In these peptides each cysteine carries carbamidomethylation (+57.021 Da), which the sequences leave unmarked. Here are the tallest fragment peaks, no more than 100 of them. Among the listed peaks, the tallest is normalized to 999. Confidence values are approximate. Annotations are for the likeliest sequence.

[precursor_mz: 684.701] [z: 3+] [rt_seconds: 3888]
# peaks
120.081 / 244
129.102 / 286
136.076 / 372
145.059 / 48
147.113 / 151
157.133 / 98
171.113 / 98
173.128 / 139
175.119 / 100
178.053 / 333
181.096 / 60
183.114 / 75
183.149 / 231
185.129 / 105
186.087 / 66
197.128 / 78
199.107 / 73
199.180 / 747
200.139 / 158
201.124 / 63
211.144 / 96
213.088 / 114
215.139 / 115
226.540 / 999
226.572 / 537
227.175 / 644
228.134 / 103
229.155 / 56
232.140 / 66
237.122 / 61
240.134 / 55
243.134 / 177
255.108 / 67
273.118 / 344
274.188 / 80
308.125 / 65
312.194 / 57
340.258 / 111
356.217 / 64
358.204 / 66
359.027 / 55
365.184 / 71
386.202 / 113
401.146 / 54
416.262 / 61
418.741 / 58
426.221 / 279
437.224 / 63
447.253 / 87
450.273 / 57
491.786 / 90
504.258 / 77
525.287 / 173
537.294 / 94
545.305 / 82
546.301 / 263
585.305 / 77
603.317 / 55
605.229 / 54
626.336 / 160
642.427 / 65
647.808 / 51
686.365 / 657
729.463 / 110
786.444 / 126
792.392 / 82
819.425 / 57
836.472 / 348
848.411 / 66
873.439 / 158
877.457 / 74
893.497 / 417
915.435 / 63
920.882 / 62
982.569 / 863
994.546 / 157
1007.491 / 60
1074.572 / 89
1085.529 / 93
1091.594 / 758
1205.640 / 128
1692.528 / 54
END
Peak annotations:
  175.119 y1 +R
  232.140 y2 +G
  426.221 y4 +GH
  525.287 y5 +V
  626.336 y6 +T
  836.472 y8 +PL
  418.741 y8++
  893.497 y9 +G
  447.253 y9++
  994.546 y10 +T
  1091.594 y11 +P
  546.301 y11++
  1205.640 y12 +N
  603.317 y12++
  792.392 y16++
  227.175 b2 +IL
  340.258 b3 +L
  1074.572 y11-NH3
  537.294 y11-H2O++
  848.411 y17-NH3++
  199.180 a2
  255.108 internal-SAN-H2O
  273.118 internal-SAN
  308.125 internal-YGS
  312.194 internal-PLT
  356.217 internal-LLE
  136.076 imm Y
Peptide matches: {"ILLEYGSANPTGPLTVGHGR": "high"}
Modified residues: none
Monoisotopic mass: 2051.0800 Da
Share of listed intensity explained: 42%
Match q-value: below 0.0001
Measured neutral mass: 2051.081 Da

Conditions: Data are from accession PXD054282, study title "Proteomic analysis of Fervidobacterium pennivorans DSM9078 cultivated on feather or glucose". Organism: Fervidobacterium pennivorans DSM 9078. Conditions of this sample: strain: DSM 9078; genome: CP003260. Proteins were proteolysed with trypsin. Which instrument? Orbitrap Exploris 480.